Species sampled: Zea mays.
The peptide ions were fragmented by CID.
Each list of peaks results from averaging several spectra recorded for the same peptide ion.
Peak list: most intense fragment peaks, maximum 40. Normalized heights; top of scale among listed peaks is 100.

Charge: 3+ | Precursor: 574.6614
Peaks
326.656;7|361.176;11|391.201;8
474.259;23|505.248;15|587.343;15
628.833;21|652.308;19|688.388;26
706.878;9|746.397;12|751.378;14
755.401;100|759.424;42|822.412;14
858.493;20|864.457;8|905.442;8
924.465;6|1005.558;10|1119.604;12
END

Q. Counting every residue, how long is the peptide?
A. Residues: 16.

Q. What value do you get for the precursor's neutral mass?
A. Using (m/z − 1.00728) × 3, the mass is 1720.962 Da.

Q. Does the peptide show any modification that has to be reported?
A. Negative.

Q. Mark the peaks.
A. 361.176 is y3, 391.201 is int. PGVH, 474.259 is y4, 505.248 is int. PGVHN, 587.343 is y5, 628.833 is y11^2+, 652.308 is int. PGVHNF, 688.388 is y6, 706.878 is y13^2+, 746.397 is y14-18^2+, 755.401 is y14^2+, 759.424 is y7, 858.493 is y8, 864.457 is b8, 1005.558 is y9, 1119.604 is y10

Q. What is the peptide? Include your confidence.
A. {"VLPGVHNFVATLIEGR": "very strong"}

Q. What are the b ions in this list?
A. b8.

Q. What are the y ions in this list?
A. y3, y4, y5, y6, y7, y8, y9, y10, y11, y13 and y14.

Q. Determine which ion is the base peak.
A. m/z 755.401 is assigned as y14^2+, that is, the last 14 residues (PGVHNFVATLIEGR), charge 2+.